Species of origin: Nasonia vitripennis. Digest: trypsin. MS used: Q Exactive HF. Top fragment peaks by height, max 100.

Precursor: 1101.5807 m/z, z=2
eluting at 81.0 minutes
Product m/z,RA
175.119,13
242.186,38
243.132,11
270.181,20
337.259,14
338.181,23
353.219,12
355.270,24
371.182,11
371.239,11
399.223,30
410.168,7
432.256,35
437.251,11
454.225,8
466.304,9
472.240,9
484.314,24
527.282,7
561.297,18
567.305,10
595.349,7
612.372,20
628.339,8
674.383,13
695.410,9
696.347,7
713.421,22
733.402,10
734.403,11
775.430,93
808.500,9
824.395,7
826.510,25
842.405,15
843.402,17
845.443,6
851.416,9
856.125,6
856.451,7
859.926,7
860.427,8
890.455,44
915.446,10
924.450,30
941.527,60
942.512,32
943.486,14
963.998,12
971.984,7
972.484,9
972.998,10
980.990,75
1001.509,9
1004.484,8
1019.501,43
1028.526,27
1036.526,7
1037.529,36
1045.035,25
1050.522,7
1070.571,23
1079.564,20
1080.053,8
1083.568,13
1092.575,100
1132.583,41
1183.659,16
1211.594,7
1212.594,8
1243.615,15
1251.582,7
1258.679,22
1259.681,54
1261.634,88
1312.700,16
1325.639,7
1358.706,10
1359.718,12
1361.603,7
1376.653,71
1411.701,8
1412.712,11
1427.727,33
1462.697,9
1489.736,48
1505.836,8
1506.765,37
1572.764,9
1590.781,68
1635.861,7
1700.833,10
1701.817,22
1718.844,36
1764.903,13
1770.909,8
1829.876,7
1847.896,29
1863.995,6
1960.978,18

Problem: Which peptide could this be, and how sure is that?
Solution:
#1 LKLEQTLDELEDTLEREK, probability 99%

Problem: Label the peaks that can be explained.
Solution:
y3 432.256
y4 561.297
y5 674.383
y6 775.430
y7 890.455
y8 1019.501
y9 1132.583
y10 1261.634
y11 1376.653
y12 1489.736
y13 1590.781
y14 1718.844
y14++ 859.926
y15 1847.896
y15++ 924.450
y16 1960.978
y16++ 980.990
y17++ 1045.035
b2 242.186
b3 355.270
b4 484.314
b5 612.372
b6 713.421
b7 826.510
b8 941.527
b9 1070.571
b10 1183.659
b11 1312.700
b12 1427.727
b15 1770.909
b16++ 963.998
b17++ 1028.526
y10-H2O 1243.615
y13-H2O 1572.764
y14-H2O 1700.833
y14-NH3 1701.817
y14-NH3++ 851.416
y15-H2O 1829.876
y15-H2O++ 915.446
y16-H2O++ 971.984
y16-NH3++ 972.484
y17-NH3++ 1036.526
b3-H2O 337.259
b4-H2O 466.304
b5-NH3 595.349
b6-H2O 695.410
b7-H2O 808.500
b9-NH3++ 527.282
precursor-H2O++ 1092.575
internal LE 243.132
internal LEQT 472.240
y14++ isotope 860.427